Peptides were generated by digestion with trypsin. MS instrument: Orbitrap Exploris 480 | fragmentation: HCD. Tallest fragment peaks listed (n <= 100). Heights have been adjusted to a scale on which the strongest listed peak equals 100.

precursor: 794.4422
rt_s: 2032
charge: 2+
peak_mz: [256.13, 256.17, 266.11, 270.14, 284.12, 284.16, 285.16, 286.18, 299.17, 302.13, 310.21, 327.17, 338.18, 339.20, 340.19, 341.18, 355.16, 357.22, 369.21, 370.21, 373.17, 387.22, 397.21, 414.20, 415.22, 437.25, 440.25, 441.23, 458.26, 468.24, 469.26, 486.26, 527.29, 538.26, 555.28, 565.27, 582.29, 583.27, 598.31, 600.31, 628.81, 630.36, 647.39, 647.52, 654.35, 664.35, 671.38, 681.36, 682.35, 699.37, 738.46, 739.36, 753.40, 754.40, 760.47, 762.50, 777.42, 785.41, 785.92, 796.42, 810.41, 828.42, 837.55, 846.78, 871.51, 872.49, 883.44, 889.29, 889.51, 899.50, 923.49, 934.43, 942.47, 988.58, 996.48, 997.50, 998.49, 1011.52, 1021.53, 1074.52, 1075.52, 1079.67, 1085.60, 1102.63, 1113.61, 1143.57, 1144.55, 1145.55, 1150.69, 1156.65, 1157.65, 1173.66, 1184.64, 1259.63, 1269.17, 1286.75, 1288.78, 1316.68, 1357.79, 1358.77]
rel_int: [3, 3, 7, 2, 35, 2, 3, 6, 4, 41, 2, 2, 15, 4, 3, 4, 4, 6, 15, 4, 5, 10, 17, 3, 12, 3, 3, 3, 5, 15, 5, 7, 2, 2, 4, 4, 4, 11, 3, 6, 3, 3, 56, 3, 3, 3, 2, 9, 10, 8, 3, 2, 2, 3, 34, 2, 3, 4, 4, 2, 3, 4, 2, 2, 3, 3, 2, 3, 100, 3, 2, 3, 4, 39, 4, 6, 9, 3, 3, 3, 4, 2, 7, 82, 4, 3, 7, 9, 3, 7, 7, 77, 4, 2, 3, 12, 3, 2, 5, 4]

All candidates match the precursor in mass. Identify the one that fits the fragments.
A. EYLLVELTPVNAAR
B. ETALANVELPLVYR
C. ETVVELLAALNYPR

Select B (ETALANVELPLVYR).

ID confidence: 0.99
Peak identities:
mz,ion
256.17,int. ALA
284.12,b3-H2O
286.18,int. TAL
299.17,int. LAN
302.13,b3
310.21,int. PLV
338.18,y2
340.19,int. ELP
357.22,int. TALA
370.21,int. ALAN
387.22,a4
397.21,b4-H2O
414.20,int. ANVE
415.22,b4
437.25,y3
458.26,a5
468.24,b5-H2O
486.26,b5
582.29,b6-H2O
583.27,b6-NH3
600.31,b6
630.36,y5-NH3
647.39,y5
681.36,b7-H2O
682.35,b7-NH3
699.37,b7
760.47,y6
785.92,precursor-NH3(2+)
810.41,b8-H2O
828.42,b8
871.51,y7-H2O
872.49,y7-NH3
889.51,y7
923.49,b9-H2O
988.58,y8
1021.53,b10-NH3
1085.60,y9-NH3
1102.63,y9
1156.65,y10-NH3
1157.65,y10-NH3 M+1
1173.66,y10
1286.75,y11
1357.79,y12